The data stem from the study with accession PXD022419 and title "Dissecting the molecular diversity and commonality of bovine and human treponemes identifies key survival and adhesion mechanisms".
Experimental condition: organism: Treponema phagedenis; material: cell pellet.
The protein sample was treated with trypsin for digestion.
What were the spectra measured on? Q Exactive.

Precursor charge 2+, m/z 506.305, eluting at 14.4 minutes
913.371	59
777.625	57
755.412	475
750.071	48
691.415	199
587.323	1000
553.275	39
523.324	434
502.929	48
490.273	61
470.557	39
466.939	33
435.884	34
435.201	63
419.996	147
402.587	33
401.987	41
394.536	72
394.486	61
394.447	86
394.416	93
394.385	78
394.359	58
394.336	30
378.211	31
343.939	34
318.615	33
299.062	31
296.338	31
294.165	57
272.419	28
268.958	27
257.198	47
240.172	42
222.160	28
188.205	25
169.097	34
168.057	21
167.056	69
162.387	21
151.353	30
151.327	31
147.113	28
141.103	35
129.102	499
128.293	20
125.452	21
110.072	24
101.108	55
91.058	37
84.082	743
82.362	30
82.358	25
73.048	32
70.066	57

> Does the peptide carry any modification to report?
Yes. Modification entry: oxidation on M7.

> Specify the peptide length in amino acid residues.
Peptide length = 9 residues.

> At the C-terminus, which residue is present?
Lysine, written K.

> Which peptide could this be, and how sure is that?
KKPAPPM[Oxidation]VK - fairly confident

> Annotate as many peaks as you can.
70.066  imm P
84.082  imm K-NH3
101.108  a1
129.102  y1-H2O
147.113  y1
240.172  b2-NH3
257.198  b2
294.165  y5++
378.211  y7++
490.273  y4
523.324  y5-CH4SO
587.323  y5
691.415  y7-CH4SO
755.412  y7